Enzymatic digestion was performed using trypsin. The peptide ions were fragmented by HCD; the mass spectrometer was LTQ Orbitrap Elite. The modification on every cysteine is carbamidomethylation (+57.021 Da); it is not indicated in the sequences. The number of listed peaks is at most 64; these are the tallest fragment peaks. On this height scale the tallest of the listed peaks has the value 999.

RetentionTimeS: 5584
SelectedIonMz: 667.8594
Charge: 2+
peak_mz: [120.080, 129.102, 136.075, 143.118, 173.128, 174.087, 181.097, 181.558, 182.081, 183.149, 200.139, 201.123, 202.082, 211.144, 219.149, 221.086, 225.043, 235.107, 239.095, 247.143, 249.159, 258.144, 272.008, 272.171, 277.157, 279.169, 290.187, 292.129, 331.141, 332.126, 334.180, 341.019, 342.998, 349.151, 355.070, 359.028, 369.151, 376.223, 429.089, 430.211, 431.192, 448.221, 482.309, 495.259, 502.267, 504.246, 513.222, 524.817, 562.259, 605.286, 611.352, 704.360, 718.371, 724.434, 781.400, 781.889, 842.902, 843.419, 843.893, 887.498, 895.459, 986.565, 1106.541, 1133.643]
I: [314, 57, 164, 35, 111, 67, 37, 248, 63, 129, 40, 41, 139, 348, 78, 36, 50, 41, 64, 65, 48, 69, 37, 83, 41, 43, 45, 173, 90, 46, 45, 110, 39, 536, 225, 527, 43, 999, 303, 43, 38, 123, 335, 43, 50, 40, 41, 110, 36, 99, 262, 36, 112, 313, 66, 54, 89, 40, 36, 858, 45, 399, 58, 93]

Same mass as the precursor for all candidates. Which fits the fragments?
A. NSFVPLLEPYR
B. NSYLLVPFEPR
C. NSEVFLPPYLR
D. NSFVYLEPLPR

D

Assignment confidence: confident, 99%
Identified fragments: 376.22 internal-VYL | 887.50 y7 | 349.15 b3 | 986.57 y8 | 211.14 internal-PL | 482.31 y4 | 120.08 immonium F | 724.43 y6 | 611.35 y5 | 136.08 immonium Y | 202.08 b2 | 183.15 internal-PL-CO | 448.22 b4 | 1133.64 y9 | 331.14 b3-H2O | 272.17 y2 | 219.15 internal-FV-CO | 174.09 a2 | 247.14 internal-FV | 249.16 internal-YL-CO | 332.13 b3-NH3 | 430.21 b4-H2O | 277.16 internal-YL | 235.11 internal-SF | 431.19 b4-NH3